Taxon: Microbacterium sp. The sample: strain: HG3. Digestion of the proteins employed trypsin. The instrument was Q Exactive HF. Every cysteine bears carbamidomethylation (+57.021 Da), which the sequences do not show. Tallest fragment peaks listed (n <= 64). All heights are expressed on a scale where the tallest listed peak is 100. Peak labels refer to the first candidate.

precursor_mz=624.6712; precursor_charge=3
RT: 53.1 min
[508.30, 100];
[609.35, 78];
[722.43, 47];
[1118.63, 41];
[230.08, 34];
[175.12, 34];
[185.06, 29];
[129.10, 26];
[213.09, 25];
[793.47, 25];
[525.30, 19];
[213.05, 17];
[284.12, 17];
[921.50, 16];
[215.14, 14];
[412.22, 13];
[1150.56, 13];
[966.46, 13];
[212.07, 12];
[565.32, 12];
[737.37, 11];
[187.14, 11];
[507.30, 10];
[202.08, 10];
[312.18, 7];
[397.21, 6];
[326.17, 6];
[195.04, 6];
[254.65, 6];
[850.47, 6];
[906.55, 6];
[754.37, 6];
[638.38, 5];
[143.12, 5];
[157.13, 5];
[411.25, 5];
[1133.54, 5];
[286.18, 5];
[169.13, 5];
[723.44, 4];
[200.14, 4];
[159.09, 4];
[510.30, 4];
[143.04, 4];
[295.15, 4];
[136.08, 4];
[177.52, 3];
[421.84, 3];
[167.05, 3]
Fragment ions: {"175.12": "y1", "187.14": "internal-IT-28", "200.14": "internal-AK", "202.08": "a2", "212.07": "b2-18", "213.05": "b2-17", "213.09": "internal-PD", "215.14": "internal-IT", "230.08": "b2", "254.65": "y4^2+", "284.12": "internal-PDA", "286.18": "internal-AIT", "295.15": "y2-17", "312.18": "y2", "326.17": "internal-LPD", "397.21": "internal-PDLA", "411.25": "y3", "412.22": "internal-PDAK", "508.30": "y4", "525.30": "internal-PDAKL", "609.35": "y5", "722.43": "y6", "754.37": "b7", "793.47": "y7", "906.55": "y8", "966.46": "b9", "1118.63": "y10", "1133.54": "b11-17", "1150.56": "b11"}
Suggested sequence: DNPDAKLPDLAITPVHR, 0.99
Molecular formula: C82H134N24O26
Bond coverage: 10 of 16
Source protein: Phosphate ABC transporter substrate-binding protein PstS (pstS, A0ACD4B4D9)
Observed mass: 1870.992 Da